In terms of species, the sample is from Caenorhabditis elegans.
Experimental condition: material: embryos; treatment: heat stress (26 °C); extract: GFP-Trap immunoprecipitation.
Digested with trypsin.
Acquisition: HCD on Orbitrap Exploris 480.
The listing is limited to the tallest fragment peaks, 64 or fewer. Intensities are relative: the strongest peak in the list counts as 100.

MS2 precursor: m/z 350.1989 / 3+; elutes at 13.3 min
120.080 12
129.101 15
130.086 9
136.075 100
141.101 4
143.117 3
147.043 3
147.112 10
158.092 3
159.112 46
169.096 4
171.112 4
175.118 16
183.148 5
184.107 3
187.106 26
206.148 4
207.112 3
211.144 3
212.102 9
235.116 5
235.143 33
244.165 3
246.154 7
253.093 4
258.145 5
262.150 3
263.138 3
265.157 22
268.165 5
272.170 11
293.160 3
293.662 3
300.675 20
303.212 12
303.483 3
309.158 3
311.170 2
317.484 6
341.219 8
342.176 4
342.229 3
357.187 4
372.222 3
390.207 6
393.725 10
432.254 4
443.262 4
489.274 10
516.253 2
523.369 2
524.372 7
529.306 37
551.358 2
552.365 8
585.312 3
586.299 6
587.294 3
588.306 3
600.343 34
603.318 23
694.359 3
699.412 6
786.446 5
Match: YVSVAPEKR (confident)
Modified residues: none; Matched intensity: 64%; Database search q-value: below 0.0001; Source protein: Lipase_3 domain-containing protein (CELE_W06B4.1, Q23196); Protein positions: 130-138; Taxon: Caenorhabditis elegans; Neutral mass: 1047.575 Da; Stretches of unproven order: none
Marked peaks: 136.075 is imm(Y), 141.101 is int. AP-CO, 143.117 is int. VA-CO, 158.092 is y1-NH3, 159.112 is int. VS-CO, 169.096 is int. AP, 171.112 is int. VA, 175.118 is y1, 187.106 is int. VS, 235.143 is a2, 258.145 is int. EK, 263.138 is b2, 265.157 is y4(2+), 268.165 is int. VAP, 300.675 is y5(2+), 303.212 is y2, 393.725 is y7(2+), 432.254 is y3, 443.262 is y8(2+), 529.306 is y4, 600.343 is y5, 699.412 is y6, 786.446 is y7